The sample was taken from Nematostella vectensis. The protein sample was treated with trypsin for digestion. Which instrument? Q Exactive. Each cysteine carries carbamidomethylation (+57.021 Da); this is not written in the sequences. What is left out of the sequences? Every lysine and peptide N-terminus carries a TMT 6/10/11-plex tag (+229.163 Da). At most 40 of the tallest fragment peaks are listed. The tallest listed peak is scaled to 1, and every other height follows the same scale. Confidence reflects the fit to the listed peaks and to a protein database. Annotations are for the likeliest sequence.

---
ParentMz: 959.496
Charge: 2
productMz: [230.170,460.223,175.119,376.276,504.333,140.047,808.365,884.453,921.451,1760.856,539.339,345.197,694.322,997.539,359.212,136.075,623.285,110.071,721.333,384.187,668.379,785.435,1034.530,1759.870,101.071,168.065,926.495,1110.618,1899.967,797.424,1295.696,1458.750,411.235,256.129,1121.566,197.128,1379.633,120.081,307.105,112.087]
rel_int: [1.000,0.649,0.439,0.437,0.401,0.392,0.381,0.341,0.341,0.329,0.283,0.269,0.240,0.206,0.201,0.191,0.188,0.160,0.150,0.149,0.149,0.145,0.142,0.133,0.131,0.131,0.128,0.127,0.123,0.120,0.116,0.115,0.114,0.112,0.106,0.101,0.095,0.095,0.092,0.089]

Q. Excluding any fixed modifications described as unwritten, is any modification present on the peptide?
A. No modification to report.

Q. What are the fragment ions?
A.
y1 +K 376.276
y2 +Y 539.339
y3 +E 668.379
y4 +E 797.424
y5 +S 884.453
y6 +L 997.539
y7 +L 1110.618
y9 +AN 1295.696
y10 +Y 1458.750
b1 +D 345.197
b2 +D 460.223
b3 +Y 623.285
b4 +A 694.322
b5 +N 808.365
b6 +L 921.451
b7 +L 1034.530
b8 +S 1121.566
b10 +EE 1379.633
imm. Y 136.075
intact tag 230.170

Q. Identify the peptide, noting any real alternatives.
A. DDYANLLSEEYK
Conf.: high, 99%
Also possible: none close

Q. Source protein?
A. Geranylgeranyl pyrophosphate synthase (NEMVEDRAFT_v1g235912, A7SSU7), residues 192 to 203.

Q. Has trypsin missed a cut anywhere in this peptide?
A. Zero.

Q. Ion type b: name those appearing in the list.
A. b1, b2, b3, b4, b5, b6, b7, b8 and b10.

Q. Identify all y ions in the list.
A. y1, y2, y3, y4, y5, y6, y7, y9 and y10.